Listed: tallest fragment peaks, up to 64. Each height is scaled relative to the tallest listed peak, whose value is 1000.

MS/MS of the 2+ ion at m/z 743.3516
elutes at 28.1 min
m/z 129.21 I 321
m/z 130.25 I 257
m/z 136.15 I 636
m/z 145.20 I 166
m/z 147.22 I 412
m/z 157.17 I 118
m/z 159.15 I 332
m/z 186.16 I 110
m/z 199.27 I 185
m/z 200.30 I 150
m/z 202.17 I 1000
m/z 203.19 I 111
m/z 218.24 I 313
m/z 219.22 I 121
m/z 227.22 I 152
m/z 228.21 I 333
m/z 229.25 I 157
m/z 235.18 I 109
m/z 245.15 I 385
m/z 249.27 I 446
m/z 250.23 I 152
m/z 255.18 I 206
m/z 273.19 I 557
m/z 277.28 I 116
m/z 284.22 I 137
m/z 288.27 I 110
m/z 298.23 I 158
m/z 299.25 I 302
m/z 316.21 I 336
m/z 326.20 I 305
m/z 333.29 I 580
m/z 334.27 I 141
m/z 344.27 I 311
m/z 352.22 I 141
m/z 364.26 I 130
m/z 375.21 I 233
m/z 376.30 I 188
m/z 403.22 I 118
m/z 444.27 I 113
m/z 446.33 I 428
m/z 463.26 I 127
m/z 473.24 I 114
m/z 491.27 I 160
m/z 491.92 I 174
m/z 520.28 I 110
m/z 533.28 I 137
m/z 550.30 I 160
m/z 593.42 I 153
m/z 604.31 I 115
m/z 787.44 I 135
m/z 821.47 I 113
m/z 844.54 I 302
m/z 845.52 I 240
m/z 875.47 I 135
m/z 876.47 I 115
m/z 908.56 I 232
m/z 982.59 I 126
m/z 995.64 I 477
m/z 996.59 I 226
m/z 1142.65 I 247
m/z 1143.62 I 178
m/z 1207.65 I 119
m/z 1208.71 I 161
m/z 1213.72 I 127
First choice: SGGAAFSSNNFLDAK
Match confidence: secure, 99%
Other possibilities: none
Elemental formula: C64H96N18O23; Theoretical neutral mass: 1484.6896 Da; Error: -0.6 ppm; Share of listed intensity explained: 49%; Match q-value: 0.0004; Source protein: Apolipophorins (LOC408961, A0A7M7SQ18); Protein's organism: Apis mellifera; Observed mass: 1484.689 Da; Stretches of unproven order: S1-G2
Fragment ions:
m/z 129.21 I 321 = y1-H2O
m/z 130.25 I 257 = none
m/z 136.15 I 636 = none
m/z 145.20 I 166 = b2
m/z 147.22 I 412 = y1
m/z 157.17 I 118 = none
m/z 159.15 I 332 = none
m/z 186.16 I 110 = none
m/z 199.27 I 185 = none
m/z 200.30 I 150 = none
m/z 202.17 I 1000 = b3
m/z 203.19 I 111 = none
m/z 218.24 I 313 = y2
m/z 219.22 I 121 = none
m/z 227.22 I 152 = none
m/z 228.21 I 333 = none
m/z 229.25 I 157 = none
m/z 235.18 I 109 = none
m/z 245.15 I 385 = none
m/z 249.27 I 446 = none
m/z 250.23 I 152 = none
m/z 255.18 I 206 = b4-H2O
m/z 273.19 I 557 = b4
m/z 277.28 I 116 = none
m/z 284.22 I 137 = none
m/z 288.27 I 110 = none
m/z 298.23 I 158 = none
m/z 299.25 I 302 = none
m/z 316.21 I 336 = a5 or y3-NH3
m/z 326.20 I 305 = b5-H2O
m/z 333.29 I 580 = y3
m/z 334.27 I 141 = none
m/z 344.27 I 311 = b5
m/z 352.22 I 141 = none
m/z 364.26 I 130 = none
m/z 375.21 I 233 = none
m/z 376.30 I 188 = none
m/z 403.22 I 118 = none
m/z 444.27 I 113 = none
m/z 446.33 I 428 = y4
m/z 463.26 I 127 = a6
m/z 473.24 I 114 = b6-H2O
m/z 491.27 I 160 = b6
m/z 491.92 I 174 = none
m/z 520.28 I 110 = none
m/z 533.28 I 137 = none
m/z 550.30 I 160 = none
m/z 593.42 I 153 = y5
m/z 604.31 I 115 = none
m/z 787.44 I 135 = none
m/z 821.47 I 113 = y7
m/z 844.54 I 302 = none
m/z 845.52 I 240 = none
m/z 875.47 I 135 = b10-H2O
m/z 876.47 I 115 = none
m/z 908.56 I 232 = y8
m/z 982.59 I 126 = none
m/z 995.64 I 477 = y9
m/z 996.59 I 226 = y9 isotope
m/z 1142.65 I 247 = y10
m/z 1143.62 I 178 = y10 isotope
m/z 1207.65 I 119 = none
m/z 1208.71 I 161 = none
m/z 1213.72 I 127 = y11

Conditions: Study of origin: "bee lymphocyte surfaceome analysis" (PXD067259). Biological source: Apis mellifera. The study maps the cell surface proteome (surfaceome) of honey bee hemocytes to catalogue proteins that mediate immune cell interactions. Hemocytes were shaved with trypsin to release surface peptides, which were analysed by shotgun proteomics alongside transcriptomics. The proteins had been digested by trypsin. Mass spectrometer Orbitrap Exploris 240, fragmentation HCD. Fragment tolerance: 0.5 m/z.